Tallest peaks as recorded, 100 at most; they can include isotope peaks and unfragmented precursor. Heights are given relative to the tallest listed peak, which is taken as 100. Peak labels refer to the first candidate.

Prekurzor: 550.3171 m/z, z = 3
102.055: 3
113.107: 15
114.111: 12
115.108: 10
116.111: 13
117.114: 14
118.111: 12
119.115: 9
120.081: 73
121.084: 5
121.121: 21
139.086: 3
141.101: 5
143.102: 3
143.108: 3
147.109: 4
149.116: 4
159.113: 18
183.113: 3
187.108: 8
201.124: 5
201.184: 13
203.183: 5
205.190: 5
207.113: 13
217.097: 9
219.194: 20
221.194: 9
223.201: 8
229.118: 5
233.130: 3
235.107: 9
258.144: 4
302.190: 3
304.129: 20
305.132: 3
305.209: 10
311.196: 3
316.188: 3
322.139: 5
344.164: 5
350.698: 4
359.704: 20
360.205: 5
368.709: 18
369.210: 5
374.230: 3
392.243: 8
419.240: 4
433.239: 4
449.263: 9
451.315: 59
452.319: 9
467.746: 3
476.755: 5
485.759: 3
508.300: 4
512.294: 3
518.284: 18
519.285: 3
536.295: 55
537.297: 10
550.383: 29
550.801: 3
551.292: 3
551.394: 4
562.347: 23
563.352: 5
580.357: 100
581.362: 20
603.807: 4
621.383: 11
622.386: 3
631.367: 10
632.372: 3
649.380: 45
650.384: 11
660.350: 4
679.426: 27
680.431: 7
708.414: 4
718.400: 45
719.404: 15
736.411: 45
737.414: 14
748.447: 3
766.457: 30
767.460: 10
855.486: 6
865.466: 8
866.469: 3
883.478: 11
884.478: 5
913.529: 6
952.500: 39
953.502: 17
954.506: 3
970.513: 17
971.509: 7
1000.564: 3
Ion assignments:
y2	580.36
y1	451.32
b3	536.30
b5	736.41
b5-18	718.40
b4	649.38
b7-18	952.50
y4	766.46
y3	679.43
y2-18	562.35
reporter	121.12
y2 iso1	581.36
int(SFS-18)	304.13
int(SV-28)	159.11
b3-18	518.28
b7	970.51
b7-18 iso1	953.50
reporter	113.11
b5-18 iso1	719.40
b5 iso1	737.41
reporter	117.11
int(SF-28)	207.11
reporter	116.11
reporter	118.11
reporter	114.11
b6	883.48
b4 iso1	650.38
a4	621.38
cleaved tag	305.21
b4-18	631.37
b3 iso1	537.30
y4 iso1	767.46
reporter	115.11
int(SF)	235.11
y1 iso1	452.32
b2	449.26
reporter	119.12
int(SF-18)	217.10
b6-18	865.47
b1	392.24
int(SV)	187.11
y3 iso1	680.43
b7 iso1	971.51
y5	913.53
a6	855.49
int(SI)	201.12
int(SFS)	322.14
b6 iso1	884.48
y2-18 iso1	563.35
int(VE)	229.12
int(GSI)	258.14
a3	508.30
a5	708.41
b6-18 iso1	866.47
y4-18	748.45
int(SFS-18) iso1	305.13
y6	1000.56
b3-18 iso1	519.29
b7-18 iso2	954.51
int(SI-18)	183.11
a4 iso1	622.39
immonium E	102.06
b4-18 iso1	632.37
Putative peptide: (+304.21)-SGSISFSVEK(+304.21)
Conf.: confident
Competing matches: none found
Calculated mass: 1647.9293 Da; Precursor error: +0.1 ppm; Taxon: Phaeodactylum tricornutum; Observed mass: 1647.929 Da

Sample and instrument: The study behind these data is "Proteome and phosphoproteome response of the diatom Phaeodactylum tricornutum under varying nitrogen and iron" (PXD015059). This one is from Phaeodactylum tricornutum. Conditions of this sample: material: cells. Proteins were digested with trypsin. The mass spectrometer used for acquisition was LTQ Orbitrap Velos.